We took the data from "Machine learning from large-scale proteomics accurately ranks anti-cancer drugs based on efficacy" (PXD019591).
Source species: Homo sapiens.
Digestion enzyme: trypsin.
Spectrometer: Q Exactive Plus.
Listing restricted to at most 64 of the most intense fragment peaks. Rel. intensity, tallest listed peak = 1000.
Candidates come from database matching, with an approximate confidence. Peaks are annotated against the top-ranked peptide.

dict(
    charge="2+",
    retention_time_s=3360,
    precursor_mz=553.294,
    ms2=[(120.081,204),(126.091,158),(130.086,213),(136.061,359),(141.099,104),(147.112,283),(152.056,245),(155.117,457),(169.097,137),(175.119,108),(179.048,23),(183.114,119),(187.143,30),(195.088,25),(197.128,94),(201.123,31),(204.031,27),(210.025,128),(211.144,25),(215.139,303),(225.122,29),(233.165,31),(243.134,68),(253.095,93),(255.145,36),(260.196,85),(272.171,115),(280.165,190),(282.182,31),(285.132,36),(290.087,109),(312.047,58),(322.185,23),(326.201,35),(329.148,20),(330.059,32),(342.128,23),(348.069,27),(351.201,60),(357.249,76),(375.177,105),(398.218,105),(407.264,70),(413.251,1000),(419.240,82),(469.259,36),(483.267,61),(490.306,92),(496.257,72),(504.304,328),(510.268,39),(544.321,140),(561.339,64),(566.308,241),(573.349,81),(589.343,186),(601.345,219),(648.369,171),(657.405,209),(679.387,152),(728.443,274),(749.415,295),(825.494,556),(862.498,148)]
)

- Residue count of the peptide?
  Length: 9 residues.

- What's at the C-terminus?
  K, lysine.

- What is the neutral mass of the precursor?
  The calculation (m/z − 1.00728) × 2 returns 1104.573 Da.

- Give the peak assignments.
  413.25 → y7++
825.49 → y7+
504.30 → precursor-H3PO4++
147.11 → y1+
728.44 → y6+
566.31 → internal PALHF
601.35 → b6-H3PO4+
130.09 → y1-NH3+
657.41 → y5+
120.08 → immonium F
280.17 → b3-H3PO4+
679.39 → internal PALHFI
544.32 → y4+
169.10 → internal PA
183.11 → b2-H3PO4+
398.22 → internal LHF
253.10 → a2+
260.20 → y2+
419.24 → internal PALH
407.26 → y3+
351.20 → b4-H3PO4+
285.13 → internal HF
282.18 → internal LPA
211.14 → internal LP
322.19 → internal ALH

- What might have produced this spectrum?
  S[Phospho]LPALHFIK
Conf.: secure

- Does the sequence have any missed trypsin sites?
  It has none.

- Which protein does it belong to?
  Isoform IB of Tyrosine-protein kinase ABL1 (ABL1, P00519-2), residues 16 to 24.

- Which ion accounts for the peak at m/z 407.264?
  Identity of m/z 407.264: y3+ - the last 3 residues (FIK), charge 1+.